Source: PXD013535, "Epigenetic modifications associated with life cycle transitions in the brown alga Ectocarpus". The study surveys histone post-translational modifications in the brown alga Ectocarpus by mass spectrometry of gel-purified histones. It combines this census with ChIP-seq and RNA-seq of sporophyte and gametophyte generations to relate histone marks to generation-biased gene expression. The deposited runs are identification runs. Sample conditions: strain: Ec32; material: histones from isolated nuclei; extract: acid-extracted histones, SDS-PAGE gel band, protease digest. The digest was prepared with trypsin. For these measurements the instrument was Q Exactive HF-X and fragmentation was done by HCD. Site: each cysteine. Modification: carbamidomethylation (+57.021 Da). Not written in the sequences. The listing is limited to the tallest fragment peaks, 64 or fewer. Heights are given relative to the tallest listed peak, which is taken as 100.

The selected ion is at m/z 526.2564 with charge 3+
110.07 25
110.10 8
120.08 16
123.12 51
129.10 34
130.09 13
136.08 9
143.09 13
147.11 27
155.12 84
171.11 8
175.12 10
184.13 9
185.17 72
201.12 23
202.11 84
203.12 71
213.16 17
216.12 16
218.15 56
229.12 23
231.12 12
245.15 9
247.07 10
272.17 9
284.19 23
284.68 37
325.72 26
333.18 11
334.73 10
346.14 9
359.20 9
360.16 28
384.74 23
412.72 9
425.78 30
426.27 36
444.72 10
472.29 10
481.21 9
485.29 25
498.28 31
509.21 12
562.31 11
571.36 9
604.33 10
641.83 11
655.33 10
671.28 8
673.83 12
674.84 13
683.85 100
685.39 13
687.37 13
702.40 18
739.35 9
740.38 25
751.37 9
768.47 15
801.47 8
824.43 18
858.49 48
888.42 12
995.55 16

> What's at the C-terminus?
K, lysine.

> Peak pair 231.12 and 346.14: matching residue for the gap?
The gap comes to 115.02. The residue that fits is aspartate (D), residue mass 115.03.

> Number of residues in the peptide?
The peptide has 14 residues.

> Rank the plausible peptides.
VMDLMVHM(+15.99)ATVDAK (confident, 99%)

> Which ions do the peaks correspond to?
  147.11 y1
  218.15 y2
  333.18 y3
  604.33 y6
  751.37 y7
  888.42 y8
  444.72 y8++
  673.83 y12++
  739.35 y13++
  231.12 b2
  346.14 b3
  129.10 y1-H2O
  130.09 y1-NH3
  201.12 y2-NH3
  687.37 y7-CH4SO
  824.43 y8-CH4SO
  412.72 y8-CH4SO++
  641.83 y12-CH4SO++
  203.12 a2
  360.16 internal MDL
  110.07 Imm-H
Further peaks fit a co-eluting peptide: VLGGEGAHGVMVLSPR (3+, m/z 526.95): y1 175.12, b2 213.16, y2 272.17, y3 359.20, y4 472.29, y5 571.36, y6 702.40, y7 801.47, y8 858.49, y9 995.55